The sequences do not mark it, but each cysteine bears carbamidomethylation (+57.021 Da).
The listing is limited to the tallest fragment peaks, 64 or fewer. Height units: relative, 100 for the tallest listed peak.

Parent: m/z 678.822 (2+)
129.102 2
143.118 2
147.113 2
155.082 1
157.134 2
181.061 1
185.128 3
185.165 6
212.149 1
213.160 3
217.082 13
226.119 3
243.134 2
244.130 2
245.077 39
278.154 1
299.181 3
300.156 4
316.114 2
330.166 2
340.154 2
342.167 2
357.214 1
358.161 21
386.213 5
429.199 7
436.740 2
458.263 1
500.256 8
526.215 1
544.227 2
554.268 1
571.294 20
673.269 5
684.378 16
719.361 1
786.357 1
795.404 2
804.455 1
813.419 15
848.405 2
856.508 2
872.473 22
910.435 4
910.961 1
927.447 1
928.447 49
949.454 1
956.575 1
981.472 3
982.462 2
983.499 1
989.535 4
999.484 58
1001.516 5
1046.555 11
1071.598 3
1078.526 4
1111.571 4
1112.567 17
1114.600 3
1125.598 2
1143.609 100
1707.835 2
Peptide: DELADEIANSSGK(+8)
How sure: 99%
Other possibilities: n/a
Molecular formula: C48[13C]6H89N13[15N]2O25
Calculated mass: 1355.6296 Da
Matched intensity: 60%
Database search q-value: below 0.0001
Protein match: Myosin-9 (MYH9, P35579)
Residues: 1704-1716
Species: Homo sapiens
Neutral mass: 1355.629 Da
Labelled peaks: {"999.48": "y10+", "928.45": "y9+", "245.08": "b2+", "358.16": "b3+", "571.29": "y6+", "1112.57": "y11+", "684.38": "y7+", "813.42": "y8+", "217.08": "a2+", "500.26": "y5+", "429.20": "b4+", "673.27": "b6+", "386.21": "y4+", "300.16": "internal LAD", "910.44": "y9-H2O+", "185.13": "internal LA", "981.47": "y10-H2O+", "299.18": "y3+", "795.40": "y8-H2O+", "982.46": "y10-NH3+", "544.23": "b5+", "340.15": "b3-H2O+", "243.13": "internal EL", "330.17": "a3+", "157.13": "internal LA-CO", "316.11": "internal ADE", "212.15": "y2+", "554.27": "y6-NH3+", "526.22": "b5-H2O+", "786.36": "b7+"}

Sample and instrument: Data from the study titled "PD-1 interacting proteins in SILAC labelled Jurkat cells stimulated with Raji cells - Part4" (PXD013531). Taxon: Homo sapiens. The sample: strain: Jurkat T cells with heavy-labelled Raji B cells; material: PD-1-OST affinity-purified complexes from cell lysate; extract: Strep-Tactin affinity purification. Protease: trypsin. Data acquired on Orbitrap Fusion Lumos. Fragments with a clear isotope pattern were recalculated as singly charged ions.